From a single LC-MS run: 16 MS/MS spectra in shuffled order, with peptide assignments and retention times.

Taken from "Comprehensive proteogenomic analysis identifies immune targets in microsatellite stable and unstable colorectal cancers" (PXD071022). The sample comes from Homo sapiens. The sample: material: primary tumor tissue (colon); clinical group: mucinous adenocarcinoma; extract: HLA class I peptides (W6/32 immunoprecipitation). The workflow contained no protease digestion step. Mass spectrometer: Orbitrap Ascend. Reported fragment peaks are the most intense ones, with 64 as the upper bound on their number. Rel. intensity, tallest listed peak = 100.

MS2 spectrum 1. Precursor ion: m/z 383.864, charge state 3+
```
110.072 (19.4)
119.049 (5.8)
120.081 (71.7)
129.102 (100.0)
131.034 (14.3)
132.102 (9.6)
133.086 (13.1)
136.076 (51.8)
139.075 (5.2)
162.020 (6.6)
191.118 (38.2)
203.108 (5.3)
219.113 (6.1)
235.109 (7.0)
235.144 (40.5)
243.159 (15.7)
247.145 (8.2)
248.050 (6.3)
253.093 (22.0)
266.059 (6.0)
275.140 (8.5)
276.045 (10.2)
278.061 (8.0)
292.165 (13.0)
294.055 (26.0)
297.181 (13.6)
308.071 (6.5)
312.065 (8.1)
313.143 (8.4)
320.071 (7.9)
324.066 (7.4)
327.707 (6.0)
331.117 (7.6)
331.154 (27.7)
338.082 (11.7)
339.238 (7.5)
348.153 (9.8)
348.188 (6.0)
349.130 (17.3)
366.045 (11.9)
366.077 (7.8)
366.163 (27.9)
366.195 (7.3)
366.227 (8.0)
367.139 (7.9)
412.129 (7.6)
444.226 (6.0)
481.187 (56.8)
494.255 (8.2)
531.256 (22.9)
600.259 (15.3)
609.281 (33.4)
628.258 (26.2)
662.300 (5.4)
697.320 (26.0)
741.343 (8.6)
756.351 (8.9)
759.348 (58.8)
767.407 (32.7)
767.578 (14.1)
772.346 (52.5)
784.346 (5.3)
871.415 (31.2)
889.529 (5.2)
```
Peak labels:
  120.081 imm F
  759.348 y6
  481.187 internal PMHD
  136.076 imm Y
  235.144 a2
  871.415 b7
  366.163 internal PMH
  628.258 internal PMHDF
  531.256 y4
  110.072 imm H
  132.102 y1
  741.343 y6-H2O
  494.255 internal KPMH
  444.226 y7++
  662.300 y5
Candidate: VYKPMHDFL
Probability: 0.99
Elution time: 72.4 minutes

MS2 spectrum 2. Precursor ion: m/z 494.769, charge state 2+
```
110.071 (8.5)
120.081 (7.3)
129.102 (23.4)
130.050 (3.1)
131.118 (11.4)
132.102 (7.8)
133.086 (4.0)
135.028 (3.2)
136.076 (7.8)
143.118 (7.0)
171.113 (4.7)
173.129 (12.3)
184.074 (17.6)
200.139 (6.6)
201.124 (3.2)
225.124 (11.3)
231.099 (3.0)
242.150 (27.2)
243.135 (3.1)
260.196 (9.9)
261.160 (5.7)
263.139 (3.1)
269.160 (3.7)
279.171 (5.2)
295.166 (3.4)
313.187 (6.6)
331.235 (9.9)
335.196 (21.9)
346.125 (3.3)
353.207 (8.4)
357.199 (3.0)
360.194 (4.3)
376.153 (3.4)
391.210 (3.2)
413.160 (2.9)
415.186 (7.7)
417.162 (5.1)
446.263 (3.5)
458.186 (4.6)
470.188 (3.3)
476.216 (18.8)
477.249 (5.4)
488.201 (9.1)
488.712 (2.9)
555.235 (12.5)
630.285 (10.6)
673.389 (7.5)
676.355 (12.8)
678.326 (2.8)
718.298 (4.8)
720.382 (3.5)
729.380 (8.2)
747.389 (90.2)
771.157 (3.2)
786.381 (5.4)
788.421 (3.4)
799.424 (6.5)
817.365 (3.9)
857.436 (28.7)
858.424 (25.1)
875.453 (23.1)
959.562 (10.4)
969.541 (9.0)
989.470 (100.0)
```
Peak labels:
  747.389 y7
  857.436 b8
  242.150 b2
  858.424 y8-NH3
  875.453 y8
  676.355 y6
  225.124 b2-NH3
  331.235 y3
  260.196 y2
  729.380 y7-H2O
  132.102 y1
  313.187 b3
  417.162 internal ATED
  446.263 y4
  346.125 internal TED
Candidate: LQATEDAKL
Probability: 0.99
Elution time: 42.8 minutes

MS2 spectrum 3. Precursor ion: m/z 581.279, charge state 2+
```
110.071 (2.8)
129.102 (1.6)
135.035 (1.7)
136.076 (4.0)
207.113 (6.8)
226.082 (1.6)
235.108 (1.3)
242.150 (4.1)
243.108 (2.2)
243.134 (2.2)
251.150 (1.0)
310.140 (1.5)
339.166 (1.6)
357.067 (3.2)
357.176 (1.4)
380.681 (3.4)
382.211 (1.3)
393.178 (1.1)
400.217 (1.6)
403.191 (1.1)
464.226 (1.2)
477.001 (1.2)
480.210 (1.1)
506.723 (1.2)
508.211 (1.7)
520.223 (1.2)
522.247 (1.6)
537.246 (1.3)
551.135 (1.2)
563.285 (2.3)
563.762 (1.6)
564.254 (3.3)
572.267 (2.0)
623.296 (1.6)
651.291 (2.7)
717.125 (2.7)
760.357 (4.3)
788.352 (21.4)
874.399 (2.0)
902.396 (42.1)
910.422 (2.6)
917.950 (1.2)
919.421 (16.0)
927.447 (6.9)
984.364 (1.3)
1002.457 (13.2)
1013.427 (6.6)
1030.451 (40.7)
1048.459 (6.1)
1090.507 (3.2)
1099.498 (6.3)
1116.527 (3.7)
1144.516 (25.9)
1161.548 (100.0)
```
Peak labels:
  1161.548 precursor
  902.396 b7
  1030.451 b8
  788.352 b6
  1002.457 a8
  927.447 y7
  207.113 a2
  1013.427 b8-NH3
  760.357 a6
  242.150 y2-H2O
  136.076 imm Y
  1090.507 y8
  110.071 imm H
  651.291 b5
  910.422 y7-NH3
  243.108 internal NQ
  243.134 y2-NH3
  874.399 a7
  572.267 precursor-H2O++
  623.296 a5
  522.247 b4
  357.176 y3-NH3
  537.246 y8-NH3++
  235.108 b2
  506.723 b8-H2O++
  464.226 y7++
Candidate: AYMREHNQL
Probability: 0.99
Elution time: 31.0 minutes

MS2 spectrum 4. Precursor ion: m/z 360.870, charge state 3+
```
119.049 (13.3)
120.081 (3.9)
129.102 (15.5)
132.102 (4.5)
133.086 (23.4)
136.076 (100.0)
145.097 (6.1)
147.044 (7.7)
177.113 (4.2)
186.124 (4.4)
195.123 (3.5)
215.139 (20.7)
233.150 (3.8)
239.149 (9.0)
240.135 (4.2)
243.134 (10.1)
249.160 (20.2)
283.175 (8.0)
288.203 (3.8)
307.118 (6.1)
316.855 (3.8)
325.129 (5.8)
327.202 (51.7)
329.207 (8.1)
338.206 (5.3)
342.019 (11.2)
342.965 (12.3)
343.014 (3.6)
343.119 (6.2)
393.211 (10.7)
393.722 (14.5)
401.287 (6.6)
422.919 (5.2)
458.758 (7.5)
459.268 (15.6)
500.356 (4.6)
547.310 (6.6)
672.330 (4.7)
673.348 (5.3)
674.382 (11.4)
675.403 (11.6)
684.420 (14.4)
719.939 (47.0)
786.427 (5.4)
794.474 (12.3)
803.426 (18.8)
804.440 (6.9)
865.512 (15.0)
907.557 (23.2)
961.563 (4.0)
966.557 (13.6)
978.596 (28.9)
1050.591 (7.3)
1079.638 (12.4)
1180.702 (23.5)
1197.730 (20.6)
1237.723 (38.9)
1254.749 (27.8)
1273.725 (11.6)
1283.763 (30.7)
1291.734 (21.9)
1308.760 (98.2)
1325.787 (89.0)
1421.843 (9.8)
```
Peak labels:
  136.076 imm Y
  215.139 y2-H2O
  249.160 a2
  459.268 y8++
  393.722 y7-H2O++
  675.403 y6
  804.440 y7
  547.310 y5
  786.427 y7-H2O
  338.206 y6++
  132.102 y1
  233.150 y2
Candidate: YLEKGKETL
Probability: 0.99
Elution time: 34.0 minutes

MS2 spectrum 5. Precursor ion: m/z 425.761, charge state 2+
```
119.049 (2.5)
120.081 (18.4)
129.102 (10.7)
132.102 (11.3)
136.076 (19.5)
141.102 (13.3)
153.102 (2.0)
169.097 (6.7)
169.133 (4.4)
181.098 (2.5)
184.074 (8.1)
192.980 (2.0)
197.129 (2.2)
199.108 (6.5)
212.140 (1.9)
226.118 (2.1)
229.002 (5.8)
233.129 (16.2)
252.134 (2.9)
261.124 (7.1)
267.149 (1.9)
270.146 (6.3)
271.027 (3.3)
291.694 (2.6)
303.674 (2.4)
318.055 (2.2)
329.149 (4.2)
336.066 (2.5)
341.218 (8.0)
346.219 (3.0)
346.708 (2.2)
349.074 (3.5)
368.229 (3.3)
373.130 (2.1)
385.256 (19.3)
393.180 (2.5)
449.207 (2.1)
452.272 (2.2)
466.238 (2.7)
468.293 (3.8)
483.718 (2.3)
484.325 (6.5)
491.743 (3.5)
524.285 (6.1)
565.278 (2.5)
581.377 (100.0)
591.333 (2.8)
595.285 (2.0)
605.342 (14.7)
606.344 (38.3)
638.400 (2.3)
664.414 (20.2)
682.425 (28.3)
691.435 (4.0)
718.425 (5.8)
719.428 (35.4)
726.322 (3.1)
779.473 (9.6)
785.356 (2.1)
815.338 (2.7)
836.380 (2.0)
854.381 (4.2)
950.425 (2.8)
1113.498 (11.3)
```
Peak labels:
  581.377 y5
  682.425 y6
  664.414 y6-H2O
  385.256 y3
  141.102 a2
  132.102 y1
  779.473 y7
  169.097 b2
  199.108 internal PT
  484.325 y4
  270.146 b3
  169.133 internal PV-CO
  368.229 y3-NH3
  252.134 b3-H2O
  181.098 internal PT-H2O
  197.129 internal PV
Candidate: APTPVPRL
Probability: 0.99
Elution time: 56.1 minutes

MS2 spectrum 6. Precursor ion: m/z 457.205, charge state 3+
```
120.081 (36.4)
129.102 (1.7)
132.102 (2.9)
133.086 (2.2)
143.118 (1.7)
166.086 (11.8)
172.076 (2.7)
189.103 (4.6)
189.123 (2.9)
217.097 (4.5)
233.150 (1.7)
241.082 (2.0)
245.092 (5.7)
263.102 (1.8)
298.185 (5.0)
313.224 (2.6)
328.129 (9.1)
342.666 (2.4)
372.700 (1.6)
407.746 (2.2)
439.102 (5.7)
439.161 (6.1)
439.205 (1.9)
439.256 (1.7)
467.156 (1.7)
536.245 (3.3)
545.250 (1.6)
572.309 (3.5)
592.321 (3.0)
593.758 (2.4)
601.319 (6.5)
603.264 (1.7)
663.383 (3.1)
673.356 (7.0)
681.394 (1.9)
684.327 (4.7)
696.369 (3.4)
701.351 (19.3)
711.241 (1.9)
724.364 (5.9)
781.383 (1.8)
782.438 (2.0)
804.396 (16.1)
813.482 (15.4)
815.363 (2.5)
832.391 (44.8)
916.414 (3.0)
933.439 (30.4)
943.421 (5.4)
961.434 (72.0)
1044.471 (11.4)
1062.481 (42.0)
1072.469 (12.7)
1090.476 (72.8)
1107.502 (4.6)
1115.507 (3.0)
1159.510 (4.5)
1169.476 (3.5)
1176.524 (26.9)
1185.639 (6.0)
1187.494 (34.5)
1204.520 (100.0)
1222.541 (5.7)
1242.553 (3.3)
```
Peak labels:
  1204.520 b9
  1090.476 b8
  961.434 b7
  832.391 b6
  1062.481 a8
  120.081 imm F
  1187.494 b9-NH3
  933.439 a7
  1176.524 a9
  701.351 b5
  804.396 a6
  1072.469 b8-H2O
  166.086 y1
  673.356 a5
  943.421 b7-H2O
  684.327 b5-NH3
  572.309 b4
  815.363 b6-NH3
  342.666 b5-NH3++
  593.758 b9-H2O++
  263.102 y2-NH3
  545.250 internal QMRE
Candidate: RQMREMEENF
Probability: 0.99
Looks chimeric with: KLAPPSSTL/2 at m/z 457.27, with y1 132.102, y2 233.150, b3 313.224, y6 601.319, b7 681.394, b8 782.438
Elution time: 48.3 minutes

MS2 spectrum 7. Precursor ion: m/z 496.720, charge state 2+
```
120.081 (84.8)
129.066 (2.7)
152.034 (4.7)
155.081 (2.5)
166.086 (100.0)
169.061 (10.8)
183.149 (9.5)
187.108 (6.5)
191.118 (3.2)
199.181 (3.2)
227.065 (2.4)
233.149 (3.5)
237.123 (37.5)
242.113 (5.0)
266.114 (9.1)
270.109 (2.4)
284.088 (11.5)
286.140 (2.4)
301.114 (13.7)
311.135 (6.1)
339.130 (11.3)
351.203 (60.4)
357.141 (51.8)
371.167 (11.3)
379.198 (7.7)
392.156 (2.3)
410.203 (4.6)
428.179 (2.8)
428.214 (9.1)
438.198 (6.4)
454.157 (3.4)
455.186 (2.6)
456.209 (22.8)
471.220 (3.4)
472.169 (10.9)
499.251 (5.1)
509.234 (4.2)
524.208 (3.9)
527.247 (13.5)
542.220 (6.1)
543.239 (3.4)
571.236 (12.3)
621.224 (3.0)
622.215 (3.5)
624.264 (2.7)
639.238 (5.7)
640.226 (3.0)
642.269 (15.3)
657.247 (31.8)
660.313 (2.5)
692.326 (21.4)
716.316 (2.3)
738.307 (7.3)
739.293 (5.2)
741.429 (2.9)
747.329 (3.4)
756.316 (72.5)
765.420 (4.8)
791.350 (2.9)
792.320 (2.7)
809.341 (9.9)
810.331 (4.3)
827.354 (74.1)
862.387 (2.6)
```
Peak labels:
  166.086 y1
  120.081 imm F
  827.354 b9
  756.316 b8
  357.141 internal DPGS
  237.123 y2
  657.247 b7
  456.209 internal PGSDV
  692.326 y7
  301.114 b3
  527.247 internal PGSDVA
  284.088 b3-NH3
  169.061 b2-NH3
  809.341 b9-H2O
  738.307 b8-H2O
  542.220 b6
  639.238 b7-H2O
  739.293 b8-NH3
  242.113 internal PGS
  810.331 b9-NH3
  524.208 b6-H2O
  640.226 b7-NH3
  455.186 b5
  155.081 internal PG
  270.109 internal DPG
  286.140 internal DVA
Candidate: GQDPGSDVAF
Probability: 0.99
Elution time: 61.2 minutes

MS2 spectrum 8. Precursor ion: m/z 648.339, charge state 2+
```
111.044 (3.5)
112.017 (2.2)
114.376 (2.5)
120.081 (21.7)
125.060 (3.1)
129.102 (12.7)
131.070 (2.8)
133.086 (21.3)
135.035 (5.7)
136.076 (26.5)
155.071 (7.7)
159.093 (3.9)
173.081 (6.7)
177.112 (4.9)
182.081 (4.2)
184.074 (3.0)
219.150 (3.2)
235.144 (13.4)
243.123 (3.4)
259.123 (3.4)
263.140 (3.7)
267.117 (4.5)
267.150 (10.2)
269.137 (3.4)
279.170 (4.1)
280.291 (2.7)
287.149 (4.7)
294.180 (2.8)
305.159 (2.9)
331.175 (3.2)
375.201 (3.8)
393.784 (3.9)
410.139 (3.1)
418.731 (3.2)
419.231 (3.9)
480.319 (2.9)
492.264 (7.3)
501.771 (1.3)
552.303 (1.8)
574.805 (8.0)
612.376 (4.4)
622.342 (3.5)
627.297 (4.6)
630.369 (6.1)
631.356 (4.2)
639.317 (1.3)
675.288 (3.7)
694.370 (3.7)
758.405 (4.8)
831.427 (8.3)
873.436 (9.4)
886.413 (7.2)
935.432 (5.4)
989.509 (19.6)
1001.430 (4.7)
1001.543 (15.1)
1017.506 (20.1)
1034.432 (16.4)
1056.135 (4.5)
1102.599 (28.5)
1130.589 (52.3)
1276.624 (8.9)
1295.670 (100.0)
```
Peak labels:
  1295.670 precursor
  1130.589 b8
  1102.599 a8
  120.081 imm F
  1017.506 b7
  989.509 a7
  1001.543 y7
  267.150 a2
  873.436 y6
  831.427 b6
  574.805 y8++
  492.264 y7-H2O++
  758.405 y5
  279.170 y2
  159.093 imm W
  694.370 b5
Candidate: FFKDRHWLF
Probability: 0.99
Elution time: 93.7 minutes

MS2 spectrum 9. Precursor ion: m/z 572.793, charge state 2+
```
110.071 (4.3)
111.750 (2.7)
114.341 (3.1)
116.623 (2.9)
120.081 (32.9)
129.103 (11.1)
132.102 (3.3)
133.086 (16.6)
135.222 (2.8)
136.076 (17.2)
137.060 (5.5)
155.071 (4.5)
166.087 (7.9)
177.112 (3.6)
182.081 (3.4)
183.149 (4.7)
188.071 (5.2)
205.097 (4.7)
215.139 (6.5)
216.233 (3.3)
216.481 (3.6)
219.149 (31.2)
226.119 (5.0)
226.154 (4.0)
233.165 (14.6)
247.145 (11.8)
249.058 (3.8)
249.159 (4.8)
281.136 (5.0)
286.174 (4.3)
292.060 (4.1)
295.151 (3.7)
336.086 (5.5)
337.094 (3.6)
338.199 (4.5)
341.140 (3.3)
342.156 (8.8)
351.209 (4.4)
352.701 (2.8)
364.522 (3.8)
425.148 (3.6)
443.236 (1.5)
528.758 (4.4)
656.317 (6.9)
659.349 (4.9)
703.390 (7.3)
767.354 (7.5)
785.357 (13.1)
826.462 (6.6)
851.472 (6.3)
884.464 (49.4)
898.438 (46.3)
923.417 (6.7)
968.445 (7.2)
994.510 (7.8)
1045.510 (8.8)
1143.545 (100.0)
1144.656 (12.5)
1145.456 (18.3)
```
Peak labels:
  898.438 y7
  120.081 imm F
  219.149 a2
  785.357 y6
  247.145 b2
  342.156 y2
  1045.510 y8
  767.354 y6-H2O
  656.317 y5
  205.097 y1
  110.071 imm H
Candidate: VFLEVSQHW
Probability: 0.99
Elution time: 92.7 minutes

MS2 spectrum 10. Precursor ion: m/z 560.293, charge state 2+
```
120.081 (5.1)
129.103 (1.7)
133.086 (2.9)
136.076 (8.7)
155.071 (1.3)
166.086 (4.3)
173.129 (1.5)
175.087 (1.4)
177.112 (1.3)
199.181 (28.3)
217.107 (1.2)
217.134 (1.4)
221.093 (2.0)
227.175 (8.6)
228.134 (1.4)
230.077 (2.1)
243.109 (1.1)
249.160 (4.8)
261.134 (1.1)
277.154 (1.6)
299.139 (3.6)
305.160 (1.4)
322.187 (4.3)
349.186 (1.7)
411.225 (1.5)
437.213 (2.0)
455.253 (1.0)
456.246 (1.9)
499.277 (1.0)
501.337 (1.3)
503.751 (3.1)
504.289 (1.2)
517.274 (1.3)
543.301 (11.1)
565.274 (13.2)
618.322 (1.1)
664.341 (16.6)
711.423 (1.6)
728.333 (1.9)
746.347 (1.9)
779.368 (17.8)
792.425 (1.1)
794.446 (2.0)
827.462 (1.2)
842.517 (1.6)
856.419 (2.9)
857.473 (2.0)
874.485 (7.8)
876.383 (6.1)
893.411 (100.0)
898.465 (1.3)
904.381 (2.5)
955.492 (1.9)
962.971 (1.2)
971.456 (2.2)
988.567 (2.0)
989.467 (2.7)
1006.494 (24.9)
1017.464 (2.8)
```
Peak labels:
  893.411 y7
  199.181 a2
  1006.494 y8
  779.368 y6
  664.341 y5
  565.274 y4
  227.175 b2
  876.383 y7-NH3
  120.081 imm F
  166.086 y1
  322.187 y2
  503.751 y8++
  989.467 y8-NH3
  230.077 internal ND
  437.213 y3
  456.246 b4
  305.160 y2-NH3
  228.134 internal LN
Candidate: ILNDVQDRF
Probability: 0.99
Elution time: 69.0 minutes

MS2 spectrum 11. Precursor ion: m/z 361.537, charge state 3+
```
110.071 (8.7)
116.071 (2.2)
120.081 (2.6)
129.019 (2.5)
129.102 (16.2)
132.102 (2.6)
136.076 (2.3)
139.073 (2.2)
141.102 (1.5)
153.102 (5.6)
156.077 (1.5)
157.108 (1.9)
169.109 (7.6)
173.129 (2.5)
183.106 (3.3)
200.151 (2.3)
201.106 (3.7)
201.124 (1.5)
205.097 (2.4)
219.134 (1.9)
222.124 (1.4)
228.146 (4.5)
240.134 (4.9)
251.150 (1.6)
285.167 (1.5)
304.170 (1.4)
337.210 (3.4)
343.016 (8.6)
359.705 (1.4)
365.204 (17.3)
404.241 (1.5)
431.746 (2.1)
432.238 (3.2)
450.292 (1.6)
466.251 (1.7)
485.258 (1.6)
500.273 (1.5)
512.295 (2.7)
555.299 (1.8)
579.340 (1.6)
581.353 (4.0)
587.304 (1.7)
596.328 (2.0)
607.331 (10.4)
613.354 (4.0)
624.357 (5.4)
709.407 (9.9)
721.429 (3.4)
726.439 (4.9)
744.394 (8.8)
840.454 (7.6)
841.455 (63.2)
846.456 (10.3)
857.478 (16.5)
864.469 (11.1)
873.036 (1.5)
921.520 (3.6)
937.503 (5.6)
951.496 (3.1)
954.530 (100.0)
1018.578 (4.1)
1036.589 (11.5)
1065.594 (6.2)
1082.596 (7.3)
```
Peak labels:
  365.204 b3
  864.469 b7
  607.331 b5
  846.456 b7-H2O
  110.071 imm H
  1082.596 precursor
  228.146 b2
  337.210 a3
  183.106 b3++
  951.496 b8
  132.102 y1
  200.151 a2
  219.134 y2
  587.304 y5-H2O
  579.340 a5
  201.124 y2-H2O
  304.170 b5++
  359.705 y6++
Candidate: RAHLEKESI
Probability: 0.99
Elution time: 23.8 minutes

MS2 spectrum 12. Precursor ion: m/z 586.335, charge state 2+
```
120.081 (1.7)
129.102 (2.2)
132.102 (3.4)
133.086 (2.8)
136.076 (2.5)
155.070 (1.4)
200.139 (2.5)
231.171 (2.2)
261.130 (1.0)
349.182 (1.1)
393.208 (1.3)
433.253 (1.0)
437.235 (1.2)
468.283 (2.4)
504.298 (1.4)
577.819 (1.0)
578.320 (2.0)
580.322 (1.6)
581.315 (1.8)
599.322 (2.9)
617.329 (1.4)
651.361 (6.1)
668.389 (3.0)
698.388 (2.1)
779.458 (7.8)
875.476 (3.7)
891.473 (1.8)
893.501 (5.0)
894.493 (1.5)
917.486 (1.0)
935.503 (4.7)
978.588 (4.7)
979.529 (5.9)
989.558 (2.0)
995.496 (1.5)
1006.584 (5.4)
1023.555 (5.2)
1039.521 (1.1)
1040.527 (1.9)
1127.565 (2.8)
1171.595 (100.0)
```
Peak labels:
  779.458 b6
  651.361 b5
  1006.584 b8
  893.501 b7
  978.588 a8
  875.476 b7-H2O
  136.076 imm Y
  989.558 b8-NH3
  120.081 imm F
  580.322 b4
  393.208 y3
  433.253 b3
  577.819 precursor-NH3++
Candidate: RYIFAKNLF
Probability: 0.99
Elution time: 90.7 minutes

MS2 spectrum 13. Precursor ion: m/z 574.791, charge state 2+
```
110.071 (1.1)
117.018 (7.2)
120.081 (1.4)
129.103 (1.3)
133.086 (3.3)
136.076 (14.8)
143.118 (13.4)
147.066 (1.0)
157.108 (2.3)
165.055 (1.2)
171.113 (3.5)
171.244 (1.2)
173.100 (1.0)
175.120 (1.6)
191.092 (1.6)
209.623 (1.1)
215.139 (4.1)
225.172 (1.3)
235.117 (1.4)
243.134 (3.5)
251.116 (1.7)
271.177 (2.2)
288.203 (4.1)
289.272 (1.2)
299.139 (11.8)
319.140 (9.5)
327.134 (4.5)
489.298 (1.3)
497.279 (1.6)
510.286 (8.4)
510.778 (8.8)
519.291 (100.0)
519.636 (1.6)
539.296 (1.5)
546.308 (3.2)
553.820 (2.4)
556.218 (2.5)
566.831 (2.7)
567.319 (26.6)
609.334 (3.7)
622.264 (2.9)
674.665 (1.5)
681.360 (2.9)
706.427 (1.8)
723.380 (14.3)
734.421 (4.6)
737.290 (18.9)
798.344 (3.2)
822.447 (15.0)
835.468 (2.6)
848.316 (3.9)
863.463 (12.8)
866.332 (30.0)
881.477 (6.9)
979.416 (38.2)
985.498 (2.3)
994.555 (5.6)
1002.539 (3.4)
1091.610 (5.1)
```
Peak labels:
  822.447 y7
  136.076 imm Y
  723.380 y6
  299.139 a2
  327.134 b2
  288.203 y2
  609.334 y5
  271.177 y2-NH3
Candidate: YYVNGTYRL
Probability: 0.99
Elution time: 68.8 minutes

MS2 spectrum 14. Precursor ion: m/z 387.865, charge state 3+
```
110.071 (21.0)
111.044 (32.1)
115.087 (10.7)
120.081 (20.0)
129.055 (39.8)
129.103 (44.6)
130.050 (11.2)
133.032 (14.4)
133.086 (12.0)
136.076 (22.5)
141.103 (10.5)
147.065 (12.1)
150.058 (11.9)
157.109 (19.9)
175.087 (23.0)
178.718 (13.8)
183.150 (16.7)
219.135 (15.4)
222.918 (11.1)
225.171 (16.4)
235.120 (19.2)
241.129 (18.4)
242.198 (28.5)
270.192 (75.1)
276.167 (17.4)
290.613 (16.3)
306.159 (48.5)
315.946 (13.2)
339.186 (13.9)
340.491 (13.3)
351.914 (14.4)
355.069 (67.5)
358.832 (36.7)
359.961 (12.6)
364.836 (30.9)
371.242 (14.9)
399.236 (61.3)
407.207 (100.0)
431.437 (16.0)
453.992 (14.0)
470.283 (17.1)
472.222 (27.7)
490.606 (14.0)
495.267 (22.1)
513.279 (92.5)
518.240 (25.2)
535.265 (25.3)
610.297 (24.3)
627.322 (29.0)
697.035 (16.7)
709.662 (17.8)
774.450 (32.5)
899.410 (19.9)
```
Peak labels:
  407.207 y3
  513.279 b4
  270.192 b2
  399.236 b3
  306.159 y2
  627.322 b5
  242.198 a2
  535.265 y4
  518.240 y4-NH3
  610.297 b5-NH3
  495.267 b4-H2O
  371.242 a3
  150.058 y1
Candidate: RLENNQTRM
Probability: 0.99
Elution time: 18.3 minutes

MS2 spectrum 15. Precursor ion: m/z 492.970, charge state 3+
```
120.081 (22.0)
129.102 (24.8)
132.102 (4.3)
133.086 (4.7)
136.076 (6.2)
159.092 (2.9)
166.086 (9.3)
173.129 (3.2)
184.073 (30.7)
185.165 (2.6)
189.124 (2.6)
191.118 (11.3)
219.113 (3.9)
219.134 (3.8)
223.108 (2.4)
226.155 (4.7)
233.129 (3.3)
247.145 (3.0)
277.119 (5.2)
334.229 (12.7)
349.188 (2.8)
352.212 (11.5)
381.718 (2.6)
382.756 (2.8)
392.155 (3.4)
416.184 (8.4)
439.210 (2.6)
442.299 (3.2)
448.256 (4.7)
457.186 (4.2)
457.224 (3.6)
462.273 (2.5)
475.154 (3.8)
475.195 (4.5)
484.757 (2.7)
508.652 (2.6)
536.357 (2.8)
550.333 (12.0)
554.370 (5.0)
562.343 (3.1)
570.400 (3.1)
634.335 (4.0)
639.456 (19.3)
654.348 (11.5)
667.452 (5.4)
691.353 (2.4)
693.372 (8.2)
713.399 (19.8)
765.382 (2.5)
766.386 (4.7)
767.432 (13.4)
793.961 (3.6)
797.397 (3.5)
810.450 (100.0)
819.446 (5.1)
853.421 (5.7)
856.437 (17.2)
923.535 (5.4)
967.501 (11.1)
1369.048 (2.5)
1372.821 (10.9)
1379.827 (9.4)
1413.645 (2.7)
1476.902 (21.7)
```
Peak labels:
  810.450 y6
  1476.902 precursor
  713.399 y5
  639.456 a6
  334.229 b6++
  550.333 y4
  136.076 imm Y
  667.452 b6
  923.535 y7
  554.370 b5
  226.155 b2
  132.102 y1
  382.756 b7++
  536.357 b5-H2O
  462.273 y7++
Candidate: PKTKVIPYVRYL
Probability: 0.99
Looks chimeric with: KYGKVWGF/2 at m/z 492.77, with y1 166.086, y2 223.108, b3 349.188, y6 693.372, b7 819.446, y7 856.437
Elution time: 73.7 minutes

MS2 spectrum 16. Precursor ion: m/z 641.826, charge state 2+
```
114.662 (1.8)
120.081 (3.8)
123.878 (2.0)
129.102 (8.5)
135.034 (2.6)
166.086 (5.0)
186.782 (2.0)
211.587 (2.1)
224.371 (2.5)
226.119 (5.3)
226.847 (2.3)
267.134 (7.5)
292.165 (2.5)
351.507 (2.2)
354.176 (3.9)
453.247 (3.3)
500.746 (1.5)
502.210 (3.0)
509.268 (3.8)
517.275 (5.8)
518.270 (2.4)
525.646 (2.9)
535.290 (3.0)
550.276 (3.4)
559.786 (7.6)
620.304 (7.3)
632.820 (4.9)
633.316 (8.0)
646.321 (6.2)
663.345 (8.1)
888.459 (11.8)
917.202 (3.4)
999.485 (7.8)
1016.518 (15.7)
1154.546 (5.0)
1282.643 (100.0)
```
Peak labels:
  1282.643 precursor
  1016.518 b8
  888.459 b7
  663.345 b5
  633.316 precursor-NH3++
  999.485 b8-NH3
  267.134 y2
  620.304 y5
  646.321 b5-NH3
  517.275 b4-H2O
  226.119 internal QP
  166.086 y1
  1154.546 y9
  632.820 precursor-H2O++
  354.176 internal QPQ
  120.081 imm F
  550.276 b9-H2O++
  535.290 b4
  292.165 b2
Candidate: KYKDQPQQTF
Probability: 0.99
Elution time: 31.9 minutes